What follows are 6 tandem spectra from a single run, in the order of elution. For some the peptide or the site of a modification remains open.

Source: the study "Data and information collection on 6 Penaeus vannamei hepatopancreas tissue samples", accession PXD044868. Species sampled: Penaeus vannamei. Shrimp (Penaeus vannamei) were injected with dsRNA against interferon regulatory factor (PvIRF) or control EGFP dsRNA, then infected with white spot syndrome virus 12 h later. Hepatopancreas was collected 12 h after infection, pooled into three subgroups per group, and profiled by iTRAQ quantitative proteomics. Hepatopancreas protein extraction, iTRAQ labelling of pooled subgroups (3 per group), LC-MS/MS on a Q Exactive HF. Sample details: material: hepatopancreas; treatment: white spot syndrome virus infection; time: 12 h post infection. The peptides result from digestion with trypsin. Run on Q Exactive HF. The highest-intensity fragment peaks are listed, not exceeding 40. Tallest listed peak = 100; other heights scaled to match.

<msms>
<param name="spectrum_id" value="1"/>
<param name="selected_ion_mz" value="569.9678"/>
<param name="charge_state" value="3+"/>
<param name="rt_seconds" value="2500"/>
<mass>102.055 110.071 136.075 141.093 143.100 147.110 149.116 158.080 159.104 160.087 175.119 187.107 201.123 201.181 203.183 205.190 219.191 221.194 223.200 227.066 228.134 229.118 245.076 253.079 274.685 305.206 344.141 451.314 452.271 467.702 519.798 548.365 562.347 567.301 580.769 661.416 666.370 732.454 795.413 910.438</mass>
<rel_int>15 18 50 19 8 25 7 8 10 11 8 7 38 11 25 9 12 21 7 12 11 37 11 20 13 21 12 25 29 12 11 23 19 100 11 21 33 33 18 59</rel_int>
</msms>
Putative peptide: (+304.21)-FDVEDIDPK(+304.21) and a sodium ion in place of a proton (+21.982 Da), position not fixed by the fragments - strong, 90%
Peak annotations:
451.314 → y1
548.365 → y2
274.685 → y2^2+
452.271 → b1
567.301 → b2
666.370 → b3
795.413 → b4
910.438 → b5
344.141 → int. DVE
102.055 → immonium E

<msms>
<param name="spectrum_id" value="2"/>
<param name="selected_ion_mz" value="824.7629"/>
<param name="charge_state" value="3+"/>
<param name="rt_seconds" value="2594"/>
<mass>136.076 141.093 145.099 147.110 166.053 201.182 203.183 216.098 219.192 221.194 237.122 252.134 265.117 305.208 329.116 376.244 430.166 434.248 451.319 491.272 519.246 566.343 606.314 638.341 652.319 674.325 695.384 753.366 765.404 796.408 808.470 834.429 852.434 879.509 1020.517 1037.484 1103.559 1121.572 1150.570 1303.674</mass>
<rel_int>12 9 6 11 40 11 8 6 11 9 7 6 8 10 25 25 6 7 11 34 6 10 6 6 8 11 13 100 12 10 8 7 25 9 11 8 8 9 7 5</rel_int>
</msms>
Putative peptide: (+304.21)-WN(+0.98)TDNTLNTEVAIEDK(+304.21) - moderate, 80%; or (+304.21)-WNTDN(+0.98)TLNTEVAIEDK(+304.21) - very weak, 5%
Peak annotations (best match):
451.319 → y1
566.343 → y2
695.384 → y3
808.470 → y4
879.509 → y5
606.314 → b2
1037.484 → b6
1150.570 → b7

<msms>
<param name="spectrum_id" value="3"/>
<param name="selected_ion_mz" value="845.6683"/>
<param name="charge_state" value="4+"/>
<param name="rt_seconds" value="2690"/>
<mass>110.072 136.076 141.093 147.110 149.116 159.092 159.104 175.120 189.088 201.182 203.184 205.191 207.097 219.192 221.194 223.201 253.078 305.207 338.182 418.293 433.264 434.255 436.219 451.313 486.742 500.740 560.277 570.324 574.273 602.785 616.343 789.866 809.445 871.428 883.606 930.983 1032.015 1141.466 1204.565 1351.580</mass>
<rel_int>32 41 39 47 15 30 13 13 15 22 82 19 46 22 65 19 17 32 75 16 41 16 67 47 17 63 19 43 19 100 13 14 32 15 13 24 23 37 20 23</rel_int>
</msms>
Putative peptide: (+304.21)-QHWDEFGISN(+0.98)GADGFNWDDK(+304.21)K(+304.21) - strong, 90%
Peak annotations:
451.313 → y1
883.606 → y2
809.445 → y8^2+
930.983 → y11^2+
1032.015 → y13^2+
433.264 → b1
570.324 → b2
871.428 → b4
436.219 → b4^2+
500.740 → b5^2+
574.273 → b6^2+
1204.565 → b7
602.785 → b7^2+
110.072 → immonium H
159.092 → immonium W

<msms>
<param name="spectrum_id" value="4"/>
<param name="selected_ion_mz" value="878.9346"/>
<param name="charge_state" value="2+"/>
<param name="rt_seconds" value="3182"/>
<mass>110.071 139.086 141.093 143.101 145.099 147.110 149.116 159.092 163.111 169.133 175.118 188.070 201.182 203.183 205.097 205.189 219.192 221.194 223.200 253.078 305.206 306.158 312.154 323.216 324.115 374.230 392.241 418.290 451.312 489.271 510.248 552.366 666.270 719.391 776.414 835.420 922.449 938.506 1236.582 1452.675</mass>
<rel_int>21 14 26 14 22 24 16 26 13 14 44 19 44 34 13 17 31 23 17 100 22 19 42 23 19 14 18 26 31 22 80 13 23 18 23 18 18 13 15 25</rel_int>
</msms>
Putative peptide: (+304.21)-SEGWASPLDGFMR - very strong, 99%
Peak annotations:
175.118 → y1
306.158 → y2
510.248 → y4
1236.582 → y11
392.241 → b1
835.420 → b5
922.449 → b6
159.092 → immonium W

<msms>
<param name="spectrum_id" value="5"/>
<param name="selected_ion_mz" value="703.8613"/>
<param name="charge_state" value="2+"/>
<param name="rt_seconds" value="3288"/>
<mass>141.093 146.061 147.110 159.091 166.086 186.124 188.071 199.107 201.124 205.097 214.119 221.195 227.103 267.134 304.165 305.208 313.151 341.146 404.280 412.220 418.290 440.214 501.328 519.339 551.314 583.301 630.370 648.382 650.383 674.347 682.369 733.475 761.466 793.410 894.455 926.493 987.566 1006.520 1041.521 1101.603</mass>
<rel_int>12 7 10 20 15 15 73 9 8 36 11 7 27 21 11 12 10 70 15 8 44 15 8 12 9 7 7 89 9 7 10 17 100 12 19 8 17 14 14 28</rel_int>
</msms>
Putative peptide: (+304.21)-VM(+15.99)VDEFVTF - strong, 90%
Peak annotations:
166.086 → y1
267.134 → y2
404.280 → b1
551.314 → b2
650.383 → b3
894.455 → b5
1041.521 → b6

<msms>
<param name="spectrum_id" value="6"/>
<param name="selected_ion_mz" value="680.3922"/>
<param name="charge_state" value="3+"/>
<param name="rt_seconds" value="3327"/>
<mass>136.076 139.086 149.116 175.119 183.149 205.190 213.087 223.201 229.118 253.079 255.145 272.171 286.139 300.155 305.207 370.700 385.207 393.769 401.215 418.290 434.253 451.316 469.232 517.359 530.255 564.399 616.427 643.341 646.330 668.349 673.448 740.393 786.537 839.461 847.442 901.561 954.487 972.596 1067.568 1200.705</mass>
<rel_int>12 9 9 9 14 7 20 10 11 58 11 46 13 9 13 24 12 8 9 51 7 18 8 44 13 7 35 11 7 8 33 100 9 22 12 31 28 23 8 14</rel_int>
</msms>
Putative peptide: (+304.21)-IVVGLDALDVPLEEPR - moderate, 75%
Peak annotations:
175.119 → y1
272.171 → y2
401.215 → y3
530.255 → y4
643.341 → y5
740.393 → y6
370.700 → y6^2+
839.461 → y7
954.487 → y8
1067.568 → y9
418.290 → b1
517.359 → b2
616.427 → b3
673.448 → b4
786.537 → b5
901.561 → b6
972.596 → b7
1200.705 → b9
255.145 → y2-17
469.232 → y8-17^2+
229.118 → int. LD
286.139 → int. GLD
300.155 → int. LDA
385.207 → int. VGLD